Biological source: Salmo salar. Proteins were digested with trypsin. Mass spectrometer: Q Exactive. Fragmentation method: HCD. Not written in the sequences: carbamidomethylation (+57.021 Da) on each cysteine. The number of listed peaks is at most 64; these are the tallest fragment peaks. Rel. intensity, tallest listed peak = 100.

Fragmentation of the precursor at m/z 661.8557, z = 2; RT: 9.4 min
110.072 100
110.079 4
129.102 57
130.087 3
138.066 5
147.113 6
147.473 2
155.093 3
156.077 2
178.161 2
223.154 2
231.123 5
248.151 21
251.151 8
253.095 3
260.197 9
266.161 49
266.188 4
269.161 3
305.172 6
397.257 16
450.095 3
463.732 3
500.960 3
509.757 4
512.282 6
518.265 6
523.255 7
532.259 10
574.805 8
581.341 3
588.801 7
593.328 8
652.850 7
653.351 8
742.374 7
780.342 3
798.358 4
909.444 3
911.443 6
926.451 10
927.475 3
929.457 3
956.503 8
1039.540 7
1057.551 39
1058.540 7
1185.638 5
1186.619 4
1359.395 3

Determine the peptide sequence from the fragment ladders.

The precursor at m/z 661.8557 with charge 2+ has a neutral mass of 1321.697 Da.

y ions, from the C-terminus, starting at water plus a proton (19.018):
y1 147.113: +128.095 = K
y2 260.197: +113.084 = L/I
y3 397.257: +137.060 = H
y4 512.282: +115.025 = D
y6 742.374: +230.092 = a gap that may be E + T, or M + V (this step gives no order)
y8 956.503: +214.129 = a gap that may be L/I + T (this step gives no order)
y9 1057.551: +101.048 = T
y10 1185.638: +128.087 = K
Whole peptide (MH+) minus the last y ion: 137.07 = H

b series, read from the N-terminus, beginning at a proton (1.007):
b2 266.161: +265.154 = a gap that may be H + K (this step gives no order)
b(n) 581.341: +315.180 = an unresolved gap
b(n) 926.451: +345.110 = an unresolved gap
Beyond the last b ion, up to the whole peptide (MH+, less water): 378.24 = an unresolved gap

Combined: HKT[214.129 Da][230.092 Da]DHLK. These steps give only the mass of each gap. Leu and Ile weigh the same, so both are written L.

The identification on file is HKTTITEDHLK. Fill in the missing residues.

214.129 = TI (calculated 214.132)
230.092 = TE (calculated 230.090)
Total: 1321.699 Da calculated, 1321.697 Da from the precursor.

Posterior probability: 0.99
What each peak is: imm H at 110.072; y1-H2O at 129.102; b2 at 266.161; y9 at 1057.551; b2-H2O at 248.151; y3 at 397.257; b8 at 926.451; b9++ at 532.259; y2 at 260.197; y8 at 956.503; internal-HL at 251.151; precursor-H2O++ iso1 at 653.351; y10++ at 593.328; b9-H2O++ at 523.255; b10++ at 588.801; y9-H2O at 1039.540; precursor-H2O++ at 652.850; y6 at 742.374; y4 at 512.282; y1 at 147.113; y10 at 1185.638; b8++ at 463.732; b5 at 581.341; y1-NH3 at 130.087; internal-DH at 253.095; internal-HL-CO at 223.154